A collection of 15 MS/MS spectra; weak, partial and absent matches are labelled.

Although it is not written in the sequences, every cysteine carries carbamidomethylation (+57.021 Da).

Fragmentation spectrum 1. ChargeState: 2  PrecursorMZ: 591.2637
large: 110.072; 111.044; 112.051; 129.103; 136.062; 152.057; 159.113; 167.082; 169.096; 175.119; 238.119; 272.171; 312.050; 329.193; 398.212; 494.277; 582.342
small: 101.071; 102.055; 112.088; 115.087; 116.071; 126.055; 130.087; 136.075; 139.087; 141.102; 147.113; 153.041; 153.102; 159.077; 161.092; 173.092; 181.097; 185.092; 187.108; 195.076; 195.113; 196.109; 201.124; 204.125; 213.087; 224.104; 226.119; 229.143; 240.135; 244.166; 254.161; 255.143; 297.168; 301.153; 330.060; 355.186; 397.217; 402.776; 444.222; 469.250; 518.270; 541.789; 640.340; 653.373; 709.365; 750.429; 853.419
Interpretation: SVSTS(+79.97)PVDGPR (fairly confident)
Chemical formula: C45H77N14O21P
Theoretical neutral mass: 1180.5125 Da
Bond coverage: 6 of 10
Order not shown by the fragments: S1-V2, S3-S5, P6-V7
Annotated peaks: 112.088 [imm R-NH3]; 159.113 [a2]; 169.096 [b2-H2O]; 175.119 [y1]; 187.108 [b2]; 254.161 [y2-H2O]; 255.143 [y2-NH3]; 272.171 [y2]; 329.193 [y3]; 355.186 [y7-H3PO4++]; 444.222 [y4]; 640.340 [y6]; 709.365 [y7-H3PO4]

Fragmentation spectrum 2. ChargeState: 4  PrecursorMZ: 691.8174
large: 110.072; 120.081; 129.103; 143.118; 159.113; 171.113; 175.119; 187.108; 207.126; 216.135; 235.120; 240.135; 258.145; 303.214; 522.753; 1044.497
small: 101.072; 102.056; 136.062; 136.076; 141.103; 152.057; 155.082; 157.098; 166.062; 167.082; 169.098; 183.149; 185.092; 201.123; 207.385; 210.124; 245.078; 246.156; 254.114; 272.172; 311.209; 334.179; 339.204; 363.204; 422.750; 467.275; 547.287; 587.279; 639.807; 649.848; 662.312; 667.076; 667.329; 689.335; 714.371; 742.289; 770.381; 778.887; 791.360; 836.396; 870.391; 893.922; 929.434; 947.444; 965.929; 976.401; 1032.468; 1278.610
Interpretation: not identified

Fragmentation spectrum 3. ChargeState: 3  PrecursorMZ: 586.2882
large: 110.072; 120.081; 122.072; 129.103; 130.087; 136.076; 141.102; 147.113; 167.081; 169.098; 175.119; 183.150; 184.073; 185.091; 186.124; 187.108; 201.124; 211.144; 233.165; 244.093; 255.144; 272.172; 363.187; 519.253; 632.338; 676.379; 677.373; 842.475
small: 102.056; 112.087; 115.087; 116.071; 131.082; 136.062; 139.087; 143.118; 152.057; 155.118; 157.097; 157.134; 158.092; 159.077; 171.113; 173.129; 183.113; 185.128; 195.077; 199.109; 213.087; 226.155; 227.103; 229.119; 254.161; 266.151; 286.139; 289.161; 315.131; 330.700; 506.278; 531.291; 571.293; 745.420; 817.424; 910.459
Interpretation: VSSLET(+79.97)FAPLLTENR (tentative); alternatively VSS(+79.97)LETFAPLLTENR (doubtful); alternatively VS(+79.97)SLETFAPLLTENR (doubtful)
Annotated peaks, taking the likeliest candidate: 102.056 [imm E]; 112.087 [imm R-NH3]; 120.081 [imm F]; 158.092 [y1-NH3]; 169.098 [b2-H2O]; 175.119 [y1]; 187.108 [b2]; 289.161 [y2]; 519.253 [y4]; 632.338 [y5]; 745.420 [y6]; 842.475 [y7]

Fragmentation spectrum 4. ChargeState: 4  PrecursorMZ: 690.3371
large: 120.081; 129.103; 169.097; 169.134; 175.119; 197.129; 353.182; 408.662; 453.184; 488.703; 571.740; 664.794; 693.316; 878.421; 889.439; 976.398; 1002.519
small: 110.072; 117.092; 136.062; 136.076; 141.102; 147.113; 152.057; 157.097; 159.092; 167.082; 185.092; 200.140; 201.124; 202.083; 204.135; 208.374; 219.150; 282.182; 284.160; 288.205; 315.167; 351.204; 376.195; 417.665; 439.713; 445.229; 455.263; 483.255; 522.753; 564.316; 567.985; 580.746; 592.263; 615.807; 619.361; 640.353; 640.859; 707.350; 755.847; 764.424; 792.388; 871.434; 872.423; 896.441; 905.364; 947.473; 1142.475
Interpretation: no peptide assigned

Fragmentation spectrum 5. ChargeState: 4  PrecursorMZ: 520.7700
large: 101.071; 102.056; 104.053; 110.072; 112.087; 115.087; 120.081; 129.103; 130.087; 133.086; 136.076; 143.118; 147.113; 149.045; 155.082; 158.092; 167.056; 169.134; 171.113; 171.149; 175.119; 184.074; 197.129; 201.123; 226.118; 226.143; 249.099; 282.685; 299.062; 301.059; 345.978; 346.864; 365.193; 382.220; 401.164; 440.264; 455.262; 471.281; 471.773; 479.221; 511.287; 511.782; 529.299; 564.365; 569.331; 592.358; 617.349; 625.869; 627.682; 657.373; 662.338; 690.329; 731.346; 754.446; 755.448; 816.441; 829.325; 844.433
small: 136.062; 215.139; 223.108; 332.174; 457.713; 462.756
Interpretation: unknown

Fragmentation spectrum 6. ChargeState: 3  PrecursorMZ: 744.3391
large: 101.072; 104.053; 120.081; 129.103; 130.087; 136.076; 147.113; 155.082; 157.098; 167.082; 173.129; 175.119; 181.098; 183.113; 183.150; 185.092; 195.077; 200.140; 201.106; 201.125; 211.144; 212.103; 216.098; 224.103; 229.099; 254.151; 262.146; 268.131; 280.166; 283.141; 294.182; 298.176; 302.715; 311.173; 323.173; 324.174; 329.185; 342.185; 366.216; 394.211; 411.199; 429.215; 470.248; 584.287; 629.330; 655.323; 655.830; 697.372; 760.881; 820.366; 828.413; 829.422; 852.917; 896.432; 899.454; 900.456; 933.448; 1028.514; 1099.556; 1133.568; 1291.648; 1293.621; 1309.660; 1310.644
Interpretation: MPLSPSTQGTSIISRDS(+79.97)MDK (tentative); alternatively MPLSPSTQGTSIIS(+79.97)RDSMDK (tentative)
Annotated peaks, taking the likeliest candidate: 101.072 [imm Q]; 104.053 [imm M]; 129.103 [y1-H2O]; 130.087 [y1-NH3]; 147.113 [y1]; 201.106 [a2]; 229.099 [b2]; 262.146 [y2]; 280.166 [int(PLS-H2O)]; 298.176 [int(PLS)]; 324.174 [b3-H2O]; 342.185 [b3]; 411.199 [b4-H2O]; 429.215 [b4]; 760.881 [y14-H3PO4++]; 820.366 [y7-H3PO4]; 852.917 [y16-H3PO4++]; 896.432 [y17-H3PO4++]; 899.454 [b9]; 933.448 [y8-H3PO4]; 1133.568 [y10-H3PO4]; 1291.648 [y12-H3PO4]

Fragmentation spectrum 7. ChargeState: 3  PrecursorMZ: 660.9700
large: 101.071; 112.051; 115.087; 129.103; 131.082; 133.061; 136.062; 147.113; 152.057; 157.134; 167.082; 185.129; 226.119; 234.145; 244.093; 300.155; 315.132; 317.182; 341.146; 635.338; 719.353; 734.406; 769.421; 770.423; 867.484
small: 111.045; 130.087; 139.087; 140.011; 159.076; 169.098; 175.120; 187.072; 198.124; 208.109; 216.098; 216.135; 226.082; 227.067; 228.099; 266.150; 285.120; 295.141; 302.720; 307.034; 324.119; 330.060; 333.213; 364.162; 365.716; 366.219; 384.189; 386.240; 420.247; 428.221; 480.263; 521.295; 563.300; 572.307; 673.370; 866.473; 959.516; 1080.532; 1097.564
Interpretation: LADQPQDSS(+79.97)PQVNTSVSK (leaning); alternatively LADQPQDS(+79.97)SPQVNTSVSK (doubtful)
Annotated peaks, taking the likeliest candidate: 101.071 [imm Q]; 129.103 [y1-H2O]; 130.087 [y1-NH3]; 147.113 [y1]; 157.134 [a2]; 185.129 [b2]; 216.135 [y2-H2O]; 234.145 [y2]; 300.155 [b3]; 315.132 [int(ADQ)]; 333.213 [y3]; 341.146 [int(DQP)]; 420.247 [y4]; 480.263 [y9++]; 521.295 [y5]; 635.338 [y6]; 734.406 [y7]; 959.516 [y9]

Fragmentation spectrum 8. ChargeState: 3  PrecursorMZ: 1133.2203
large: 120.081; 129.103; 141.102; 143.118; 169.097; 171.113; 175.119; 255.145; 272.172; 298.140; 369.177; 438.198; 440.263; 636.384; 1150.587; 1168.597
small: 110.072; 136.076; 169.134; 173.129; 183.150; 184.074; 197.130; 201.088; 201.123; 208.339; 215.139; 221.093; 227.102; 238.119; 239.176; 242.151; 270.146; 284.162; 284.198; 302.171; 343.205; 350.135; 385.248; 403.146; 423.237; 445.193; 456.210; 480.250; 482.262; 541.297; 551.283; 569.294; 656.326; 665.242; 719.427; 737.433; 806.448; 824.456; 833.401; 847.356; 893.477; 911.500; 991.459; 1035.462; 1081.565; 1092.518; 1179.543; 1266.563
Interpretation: not identified

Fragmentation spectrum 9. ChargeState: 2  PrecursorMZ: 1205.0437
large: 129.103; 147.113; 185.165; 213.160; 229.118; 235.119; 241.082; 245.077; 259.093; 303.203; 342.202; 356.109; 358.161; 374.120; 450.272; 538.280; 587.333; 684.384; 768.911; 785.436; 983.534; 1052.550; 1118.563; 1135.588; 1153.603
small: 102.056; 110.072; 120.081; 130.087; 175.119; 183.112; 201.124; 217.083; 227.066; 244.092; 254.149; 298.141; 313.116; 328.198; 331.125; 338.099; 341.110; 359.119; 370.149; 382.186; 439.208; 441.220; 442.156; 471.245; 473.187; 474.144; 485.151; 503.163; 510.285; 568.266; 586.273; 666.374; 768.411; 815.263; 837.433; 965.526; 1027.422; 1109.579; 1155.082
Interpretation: LVEEDENDTITS(+79.97)PTTPHFGVK (fairly confident)
Chemical formula: C101H158N25O41P
Theoretical neutral mass: 2408.0785 Da
Bond coverage: 11 of 20
Order not shown by the fragments: L1-V2, E6-S12, P13-T14, G19-V20
Annotated peaks: 102.056 [imm E]; 110.072 [imm H]; 120.081 [imm F]; 129.103 [y1-H2O]; 130.087 [y1-NH3]; 147.113 [y1]; 185.165 [a2]; 201.124 [int(VE-CO)]; 213.160 [b2]; 217.083 [int(DT)]; 227.066 [int(ED-H2O)]; 229.118 [int(VE)]; 235.119 [int(PH)]; 241.082 [int(EE-H2O)]; 244.092 [int(EN)]; 245.077 [int(ED)]; 259.093 [int(EE)]; 303.203 [y3]; 313.116 [int(NDT-H2O)]; 331.125 [int(NDT)]; 341.110 [int(DEN-H2O)]; 342.202 [b3]; 356.109 [int(EED-H2O)]; 358.161 [int(VEE)]; 359.119 [int(DEN)]; 374.120 [int(EED)]; 382.186 [int(PHF)]; 439.208 [int(PHFG)]; 441.220 [int(HFGV)]; 450.272 [y4]; 471.245 [b4]; 473.187 [int(VEED)]; 474.144 [int(DEND)]; 503.163 [int(EEDE)]; 538.280 [int(PHFGV)]; 568.266 [b5-H2O]; 586.273 [b5]; 587.333 [y5]; 684.384 [y6]; 768.411 [y7-NH3]; 785.436 [y7]; 965.526 [y9-H2O]; 983.534 [y9]; 1027.422 [b9-H2O]; 1052.550 [y10-H3PO4]; 1153.603 [y11-H3PO4]

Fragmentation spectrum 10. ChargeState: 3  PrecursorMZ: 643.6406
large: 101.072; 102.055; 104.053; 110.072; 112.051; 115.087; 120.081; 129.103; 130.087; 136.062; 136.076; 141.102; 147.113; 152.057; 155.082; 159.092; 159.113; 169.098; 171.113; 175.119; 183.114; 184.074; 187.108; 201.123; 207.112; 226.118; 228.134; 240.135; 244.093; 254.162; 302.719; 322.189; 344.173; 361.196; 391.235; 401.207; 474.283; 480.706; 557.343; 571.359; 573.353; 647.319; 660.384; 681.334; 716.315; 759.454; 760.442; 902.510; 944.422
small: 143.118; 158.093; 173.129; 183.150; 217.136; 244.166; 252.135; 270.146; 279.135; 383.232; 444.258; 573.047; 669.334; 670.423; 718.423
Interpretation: GSMSRQS(+79.97)IDQVSVLWR (tentative); alternatively GS(+79.97)MSRQSIDQVSVLWR (doubtful); alternatively GSMS(+79.97)RQSIDQVSVLWR (doubtful)
Annotated peaks, taking the likeliest candidate: 101.072 [imm Q]; 104.053 [imm M]; 158.093 [y1-NH3]; 159.092 [imm W]; 175.119 [y1]; 344.173 [y2-NH3]; 361.196 [y2]; 444.258 [y7++]; 474.283 [y3]; 573.353 [y4]; 660.384 [y5]; 716.315 [b7-H3PO4]; 759.454 [y6]; 944.422 [b9-H3PO4]

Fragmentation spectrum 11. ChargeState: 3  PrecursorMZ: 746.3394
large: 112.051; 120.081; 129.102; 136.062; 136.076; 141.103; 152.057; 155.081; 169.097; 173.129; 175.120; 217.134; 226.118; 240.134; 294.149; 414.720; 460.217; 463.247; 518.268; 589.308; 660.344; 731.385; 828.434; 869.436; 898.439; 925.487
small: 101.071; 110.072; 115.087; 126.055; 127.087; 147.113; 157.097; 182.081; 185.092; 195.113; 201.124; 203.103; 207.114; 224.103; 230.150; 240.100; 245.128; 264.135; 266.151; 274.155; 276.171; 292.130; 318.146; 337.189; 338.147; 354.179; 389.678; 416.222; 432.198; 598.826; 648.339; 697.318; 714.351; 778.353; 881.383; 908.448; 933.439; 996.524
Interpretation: no peptide assigned

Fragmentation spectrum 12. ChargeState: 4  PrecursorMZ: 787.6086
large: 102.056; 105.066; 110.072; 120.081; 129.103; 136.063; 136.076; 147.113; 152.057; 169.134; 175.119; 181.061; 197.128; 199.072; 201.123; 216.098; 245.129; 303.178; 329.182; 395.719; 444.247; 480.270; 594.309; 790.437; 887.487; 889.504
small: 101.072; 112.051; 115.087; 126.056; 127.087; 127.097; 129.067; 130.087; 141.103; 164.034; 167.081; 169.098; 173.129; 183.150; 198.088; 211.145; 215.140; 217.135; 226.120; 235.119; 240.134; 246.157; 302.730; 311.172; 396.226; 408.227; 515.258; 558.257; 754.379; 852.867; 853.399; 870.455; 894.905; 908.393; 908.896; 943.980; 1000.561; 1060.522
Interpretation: unidentified

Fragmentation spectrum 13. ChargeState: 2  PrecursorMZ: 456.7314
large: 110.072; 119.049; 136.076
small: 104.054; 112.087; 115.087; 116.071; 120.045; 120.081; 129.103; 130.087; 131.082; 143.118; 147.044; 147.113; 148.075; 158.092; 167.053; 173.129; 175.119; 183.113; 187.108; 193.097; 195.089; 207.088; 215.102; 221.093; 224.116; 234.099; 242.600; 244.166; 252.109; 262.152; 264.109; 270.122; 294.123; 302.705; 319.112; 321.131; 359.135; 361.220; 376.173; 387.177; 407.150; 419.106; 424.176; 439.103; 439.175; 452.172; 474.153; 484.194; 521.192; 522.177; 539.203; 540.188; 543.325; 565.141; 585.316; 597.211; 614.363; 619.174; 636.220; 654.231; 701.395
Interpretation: no reliable match

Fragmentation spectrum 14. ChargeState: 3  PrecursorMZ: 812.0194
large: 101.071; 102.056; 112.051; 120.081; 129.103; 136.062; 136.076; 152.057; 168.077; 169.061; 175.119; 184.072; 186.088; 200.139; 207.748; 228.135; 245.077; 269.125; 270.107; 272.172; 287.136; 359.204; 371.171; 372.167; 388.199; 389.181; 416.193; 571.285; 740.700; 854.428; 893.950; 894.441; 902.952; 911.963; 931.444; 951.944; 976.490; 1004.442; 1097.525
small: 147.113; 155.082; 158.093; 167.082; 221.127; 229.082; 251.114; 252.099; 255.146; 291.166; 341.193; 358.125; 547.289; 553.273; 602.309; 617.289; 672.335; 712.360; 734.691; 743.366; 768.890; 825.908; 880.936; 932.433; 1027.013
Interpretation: QGTFPGNLSRT(+79.97)PS(+79.97)STATPDSPR (tentative); alternatively QGTFPGNLS(+79.97)RTPS(+79.97)STATPDSPR (doubtful); alternatively QGTFPGNLS(+79.97)RT(+79.97)PSSTATPDSPR (doubtful); alternatively QGTFPGNLSRT(+79.97)PSS(+79.97)TATPDSPR (doubtful)
Annotated peaks, taking the likeliest candidate: 101.071 [a1]; 120.081 [imm F]; 155.082 [int(PG)]; 158.093 [a2]; 168.077 [b2-H2O]; 169.061 [b2-NH3]; 175.119 [y1]; 186.088 [b2]; 200.139 [int(NL-CO)]; 228.135 [int(NL)]; 255.146 [y2-NH3]; 269.125 [b3-H2O]; 270.107 [b3-NH3]; 272.172 [y2]; 287.136 [b3]; 341.193 [y3-H2O]; 359.204 [y3]; 416.193 [b4-H2O]; 553.273 [y5-H2O]; 571.285 [y5]; 672.335 [y6]; 743.366 [y7]; 931.444 [y9]; 932.433 [y9 isotope]; 951.944 [y18-H3PO4++]; 1097.525 [y11-H3PO4]

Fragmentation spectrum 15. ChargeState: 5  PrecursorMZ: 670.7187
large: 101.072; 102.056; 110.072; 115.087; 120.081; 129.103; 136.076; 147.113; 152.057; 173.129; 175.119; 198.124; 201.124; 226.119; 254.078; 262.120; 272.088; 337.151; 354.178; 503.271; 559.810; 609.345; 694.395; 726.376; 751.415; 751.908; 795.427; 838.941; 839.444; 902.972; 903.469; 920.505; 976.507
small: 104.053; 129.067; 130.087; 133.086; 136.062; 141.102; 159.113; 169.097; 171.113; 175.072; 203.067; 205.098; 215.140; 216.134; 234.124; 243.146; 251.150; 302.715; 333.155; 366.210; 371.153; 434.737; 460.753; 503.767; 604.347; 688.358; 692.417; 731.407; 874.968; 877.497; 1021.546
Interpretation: none found

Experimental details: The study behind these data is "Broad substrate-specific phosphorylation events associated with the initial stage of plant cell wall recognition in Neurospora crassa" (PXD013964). Sample origin: Neurospora crassa. The measurements were made on Q Exactive.